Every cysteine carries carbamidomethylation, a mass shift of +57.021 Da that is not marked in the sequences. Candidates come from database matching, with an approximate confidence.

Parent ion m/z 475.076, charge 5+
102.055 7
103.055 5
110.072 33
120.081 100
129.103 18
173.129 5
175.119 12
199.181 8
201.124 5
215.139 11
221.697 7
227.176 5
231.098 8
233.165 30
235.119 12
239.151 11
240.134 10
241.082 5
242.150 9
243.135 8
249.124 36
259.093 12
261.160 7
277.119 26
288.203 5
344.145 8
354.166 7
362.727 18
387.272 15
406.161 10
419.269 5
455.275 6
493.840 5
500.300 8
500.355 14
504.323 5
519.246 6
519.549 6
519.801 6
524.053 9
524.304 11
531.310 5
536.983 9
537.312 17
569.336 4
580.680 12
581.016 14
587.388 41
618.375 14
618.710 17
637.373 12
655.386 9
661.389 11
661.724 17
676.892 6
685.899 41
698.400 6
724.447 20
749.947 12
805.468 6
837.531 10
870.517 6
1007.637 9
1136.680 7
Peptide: LFEELLQKPHEGIIHSLVLR (near certain)
Modified residues: none
Chemical formula: C110H179N29O29
Theoretical neutral mass: 2370.3424 Da
Cleavages seen: 16 of 19
Species: Homo sapiens
Observed mass: 2370.344 Da
Fragment assignments:
102.055 → imm(E)
110.072 → imm(H)
120.081 → imm(F)
173.129 → int SL-CO
175.119 → y1
199.181 → int LL-CO
201.124 → int SL
215.139 → int EL-CO
227.176 → int LL
231.098 → int EE-CO
233.165 → a2
235.119 → int PH
241.082 → int EE-H2O
242.150 → int LQ
243.135 → int EL
249.124 → int FE-CO
259.093 → int EE
261.160 → b2
277.119 → int FE
288.203 → y2
362.727 → y6(2+)
387.272 → y3
406.161 → int FEE
419.269 → y7(2+)
500.300 → y13(3+)
500.355 → y4
504.323 → y9(2+)
519.246 → b4
580.680 → y15(3+)
581.016 → y15(3+) M+1
587.388 → y5
618.375 → y16(3+)
618.710 → y16(3+) M+1
637.373 → y11(2+)
661.389 → y17(3+)
661.724 → y17(3+) M+1
676.892 → y12-H2O(2+)
685.899 → y12(2+)
724.447 → y6
749.947 → y13(2+)
805.468 → y14-NH3(2+)
837.531 → y7
870.517 → y15(2+)
1007.637 → y9
1136.680 → y10

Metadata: The sample was sourced from Homo sapiens. The sample: material: kidney tissue; method: LC-MS/MS, Q Exactive HF. Proteolytic enzyme: trypsin. The spectra were recorded with HCD fragmentation.